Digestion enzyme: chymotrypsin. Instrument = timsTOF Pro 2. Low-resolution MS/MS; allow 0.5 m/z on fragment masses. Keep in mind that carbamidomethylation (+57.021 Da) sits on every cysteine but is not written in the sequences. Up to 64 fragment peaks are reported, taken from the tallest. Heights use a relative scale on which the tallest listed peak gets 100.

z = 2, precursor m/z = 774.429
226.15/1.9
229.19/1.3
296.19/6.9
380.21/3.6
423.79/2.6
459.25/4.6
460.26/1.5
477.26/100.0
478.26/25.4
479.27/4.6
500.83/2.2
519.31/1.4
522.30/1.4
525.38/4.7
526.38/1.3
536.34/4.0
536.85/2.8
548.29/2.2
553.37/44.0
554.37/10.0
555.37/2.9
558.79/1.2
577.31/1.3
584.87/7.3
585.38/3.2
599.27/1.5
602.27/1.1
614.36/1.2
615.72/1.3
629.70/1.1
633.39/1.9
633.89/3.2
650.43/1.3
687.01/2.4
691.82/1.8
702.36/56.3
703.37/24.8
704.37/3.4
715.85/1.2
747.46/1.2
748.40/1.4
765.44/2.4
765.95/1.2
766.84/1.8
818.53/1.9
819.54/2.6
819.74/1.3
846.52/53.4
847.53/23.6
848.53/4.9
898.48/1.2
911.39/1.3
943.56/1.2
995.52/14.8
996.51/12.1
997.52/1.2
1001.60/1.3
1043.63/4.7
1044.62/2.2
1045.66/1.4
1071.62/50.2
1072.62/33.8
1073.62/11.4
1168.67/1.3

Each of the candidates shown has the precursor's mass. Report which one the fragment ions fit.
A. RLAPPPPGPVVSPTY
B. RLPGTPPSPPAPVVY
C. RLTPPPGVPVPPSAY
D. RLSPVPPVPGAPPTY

D
Matching the b and y ions to the spectrum gives 5 for A, 11 for B, 2 for C and 18 for D.

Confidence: 99%
Assigned peaks:
- 380.21: y(3)
- 423.79: b(8)²⁺
- 459.25: y(4)-H2O
- 460.26: y(4)-H2O M+1
- 477.26: y(4)
- 478.26: y(4) M+1
- 500.83: b(10)²⁺
- 525.38: a(5)
- 536.34: b(5)-NH3
- 548.29: y(5)
- 553.37: b(5)
- 554.37: b(5) M+1
- 584.87: b(12)²⁺
- 702.36: y(7)
- 703.37: y(7) M+1
- 765.44: precursor-H2O²⁺
- 846.52: b(8)
- 847.53: b(8) M+1
- 995.52: y(10)
- 1043.63: a(11)
- 1071.62: b(11)
- 1072.62: b(11) M+1